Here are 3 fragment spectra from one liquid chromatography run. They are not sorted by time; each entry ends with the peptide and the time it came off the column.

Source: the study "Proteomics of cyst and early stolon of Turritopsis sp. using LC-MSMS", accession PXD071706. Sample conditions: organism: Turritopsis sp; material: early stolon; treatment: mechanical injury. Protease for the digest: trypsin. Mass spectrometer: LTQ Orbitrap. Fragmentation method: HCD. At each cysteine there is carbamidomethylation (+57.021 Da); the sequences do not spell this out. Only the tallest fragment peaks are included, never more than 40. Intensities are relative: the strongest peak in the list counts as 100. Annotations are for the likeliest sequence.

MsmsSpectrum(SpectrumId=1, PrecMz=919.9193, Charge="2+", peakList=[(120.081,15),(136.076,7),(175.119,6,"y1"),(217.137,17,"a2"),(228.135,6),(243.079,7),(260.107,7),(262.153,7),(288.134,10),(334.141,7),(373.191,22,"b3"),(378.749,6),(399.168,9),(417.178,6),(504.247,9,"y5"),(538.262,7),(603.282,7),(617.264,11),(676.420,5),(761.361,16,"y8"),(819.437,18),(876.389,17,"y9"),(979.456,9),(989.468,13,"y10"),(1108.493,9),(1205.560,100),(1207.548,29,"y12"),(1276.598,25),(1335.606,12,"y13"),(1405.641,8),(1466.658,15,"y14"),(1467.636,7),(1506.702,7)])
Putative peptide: MIQMQSMLDAADNSGAR, secure, 98%
Elution time: 47.8 minutes

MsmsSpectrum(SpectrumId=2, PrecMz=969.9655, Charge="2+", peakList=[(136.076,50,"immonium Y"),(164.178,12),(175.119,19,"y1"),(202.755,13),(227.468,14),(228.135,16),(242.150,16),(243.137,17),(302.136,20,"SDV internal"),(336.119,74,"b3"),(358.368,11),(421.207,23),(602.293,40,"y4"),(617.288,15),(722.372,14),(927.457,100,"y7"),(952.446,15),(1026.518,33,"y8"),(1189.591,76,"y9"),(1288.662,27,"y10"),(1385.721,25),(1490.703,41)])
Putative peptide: YGDISDVYVPLDYYTR, secure, 99%
Elution time: 58.2 minutes

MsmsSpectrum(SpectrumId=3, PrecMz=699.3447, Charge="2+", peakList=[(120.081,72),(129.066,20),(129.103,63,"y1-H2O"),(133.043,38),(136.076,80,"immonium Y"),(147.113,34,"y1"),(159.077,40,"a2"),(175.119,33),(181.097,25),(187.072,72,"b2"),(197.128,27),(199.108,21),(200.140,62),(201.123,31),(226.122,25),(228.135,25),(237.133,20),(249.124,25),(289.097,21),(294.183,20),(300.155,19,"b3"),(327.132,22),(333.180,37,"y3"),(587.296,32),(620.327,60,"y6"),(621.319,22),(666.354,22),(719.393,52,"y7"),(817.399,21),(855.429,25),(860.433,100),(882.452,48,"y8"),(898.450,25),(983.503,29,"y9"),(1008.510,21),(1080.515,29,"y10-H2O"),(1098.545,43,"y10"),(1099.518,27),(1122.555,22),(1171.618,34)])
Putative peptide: GEIDTYVSTVEGK, secure, 99%
Elution time: 41.5 minutes